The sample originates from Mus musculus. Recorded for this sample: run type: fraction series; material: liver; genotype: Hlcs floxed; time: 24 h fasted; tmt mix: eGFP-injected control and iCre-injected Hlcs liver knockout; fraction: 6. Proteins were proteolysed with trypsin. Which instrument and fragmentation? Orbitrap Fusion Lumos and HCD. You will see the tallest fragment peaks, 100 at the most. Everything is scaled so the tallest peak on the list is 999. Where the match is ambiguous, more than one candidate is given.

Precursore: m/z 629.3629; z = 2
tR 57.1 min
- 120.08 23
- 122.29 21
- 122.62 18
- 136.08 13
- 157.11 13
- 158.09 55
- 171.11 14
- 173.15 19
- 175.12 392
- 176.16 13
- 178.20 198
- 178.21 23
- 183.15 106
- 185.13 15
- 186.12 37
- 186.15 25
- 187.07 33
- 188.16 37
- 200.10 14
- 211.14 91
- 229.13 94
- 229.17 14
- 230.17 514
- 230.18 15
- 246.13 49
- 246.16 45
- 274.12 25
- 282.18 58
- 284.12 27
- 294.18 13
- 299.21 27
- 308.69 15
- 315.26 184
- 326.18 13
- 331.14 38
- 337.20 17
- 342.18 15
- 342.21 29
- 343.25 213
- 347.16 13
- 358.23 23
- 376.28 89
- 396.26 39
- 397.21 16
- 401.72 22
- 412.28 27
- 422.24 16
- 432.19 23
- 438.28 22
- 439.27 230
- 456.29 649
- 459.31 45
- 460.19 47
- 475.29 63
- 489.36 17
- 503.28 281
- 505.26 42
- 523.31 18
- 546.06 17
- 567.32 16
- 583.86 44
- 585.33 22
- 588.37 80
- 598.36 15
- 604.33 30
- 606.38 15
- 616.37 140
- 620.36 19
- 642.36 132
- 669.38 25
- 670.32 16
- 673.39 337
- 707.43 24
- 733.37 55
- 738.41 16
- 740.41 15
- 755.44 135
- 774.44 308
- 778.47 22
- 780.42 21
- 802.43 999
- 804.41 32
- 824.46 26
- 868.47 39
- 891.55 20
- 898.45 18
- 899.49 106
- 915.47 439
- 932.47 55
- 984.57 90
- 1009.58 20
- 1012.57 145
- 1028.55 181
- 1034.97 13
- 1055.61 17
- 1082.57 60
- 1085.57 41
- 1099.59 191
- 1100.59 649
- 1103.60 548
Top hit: (tmt)-LC(cam)LGEPLAR, 0.99
Calculated monoisotopic mass: 1256.7114 Da; Precursor error: -0.1 ppm; Explained intensity: 67%; Bonds covered: 8 of 8; Neutral mass: 1256.711 Da; Stretches of unproven order: none
Ion assignments: {"y1-H2O": 157.11, "y1-NH3": 158.09, "internal LG": 171.11, "y1": 175.12, "internal PL-CO": 183.15, "internal LA": 185.13, "internal GE": 187.07, "internal PL": 211.14, "y2-NH3": 229.13, "intact tag": 230.17, "internal C(cam)L-CO": 246.13, "y2": 246.16, "internal C(cam)L": 274.12, "internal PLA": 282.18, "internal GEP": 284.12, "a1": 315.26, "internal C(cam)LG": 331.14, "y3-NH3": 342.21, "b1": 343.25, "internal LGEP": 397.21, "y4-H2O": 438.28, "y4-NH3": 439.27, "y4": 456.29, "internal C(cam)LGE": 460.19, "a2": 475.29, "b2": 503.28, "y5-H2O": 567.32, "y5": 585.33, "a3": 588.37, "b3-H2O": 598.36, "b3": 616.37, "prec-H2O++": 620.36, "y6": 642.36, "b4": 673.39, "y7-NH3": 738.41, "y7": 755.44, "a5": 774.44, "b5": 802.43, "y8-NH3": 898.45, "b6": 899.49, "y8": 915.47, "a7": 984.57, "b7": 1012.57}